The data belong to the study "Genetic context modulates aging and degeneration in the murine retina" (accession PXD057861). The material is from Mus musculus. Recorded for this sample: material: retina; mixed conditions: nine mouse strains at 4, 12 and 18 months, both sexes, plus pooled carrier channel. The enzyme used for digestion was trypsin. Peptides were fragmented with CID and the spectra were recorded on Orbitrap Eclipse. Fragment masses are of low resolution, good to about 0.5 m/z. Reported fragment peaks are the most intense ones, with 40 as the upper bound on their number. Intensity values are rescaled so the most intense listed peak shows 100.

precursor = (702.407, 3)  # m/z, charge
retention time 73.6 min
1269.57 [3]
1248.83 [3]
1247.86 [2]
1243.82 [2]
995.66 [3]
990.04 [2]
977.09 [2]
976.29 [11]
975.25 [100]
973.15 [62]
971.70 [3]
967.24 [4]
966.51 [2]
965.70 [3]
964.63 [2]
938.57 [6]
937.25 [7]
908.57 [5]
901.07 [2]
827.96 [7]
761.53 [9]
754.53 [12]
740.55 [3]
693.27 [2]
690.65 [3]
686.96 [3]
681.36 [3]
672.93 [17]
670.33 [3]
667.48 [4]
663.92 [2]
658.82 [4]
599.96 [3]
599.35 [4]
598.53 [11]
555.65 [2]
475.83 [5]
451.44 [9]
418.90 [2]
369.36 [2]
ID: (+304.21)-K(+304.21)VNC(+57.02)SFYFK(+304.21)
Conf.: almost certain, 99%
Close rivals: nothing close
Matched intensity: 25%; Observed mass: 2104.199 Da; Stretches of unproven order: K1-V2
Explained peaks: 672.93 b6(2+), 754.53 b7(2+), 598.53 y2, 451.44 y1, 761.53 y3, 827.96 b8(2+), 908.57 y4, 475.83 b3(2+), 1269.57 y7, 995.66 y5, 663.92 b6-18(2+)